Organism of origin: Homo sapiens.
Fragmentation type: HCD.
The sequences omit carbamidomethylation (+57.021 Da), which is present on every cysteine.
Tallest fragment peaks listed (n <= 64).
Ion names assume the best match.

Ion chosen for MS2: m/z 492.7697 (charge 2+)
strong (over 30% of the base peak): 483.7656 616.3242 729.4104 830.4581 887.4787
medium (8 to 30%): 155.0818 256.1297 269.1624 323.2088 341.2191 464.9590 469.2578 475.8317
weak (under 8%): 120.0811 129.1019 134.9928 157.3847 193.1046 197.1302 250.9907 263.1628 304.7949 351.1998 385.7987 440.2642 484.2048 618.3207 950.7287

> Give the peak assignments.
469.2578: y3 +FFR
616.3242: y4 +F
729.4104: y5 +I
830.4581: y6 +T
887.4787: y7 +G
155.0818: b2 +PG
256.1297: b3 +T
351.1998: b4-H2O
483.7656: parent-H2O^2
120.0811: Imm-F

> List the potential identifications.
PGTIFFFR
Conf.: almost certain
Could also be: n/a

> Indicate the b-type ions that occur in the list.
b2 and b3.

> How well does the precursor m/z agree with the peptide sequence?
The theoretical value, m/z 492.7687, yields a relative error of +2.0 ppm.

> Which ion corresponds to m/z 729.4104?
The annotation at m/z 729.4104 is y5, which stands for the last 5 residues (IFFFR), charge 1+.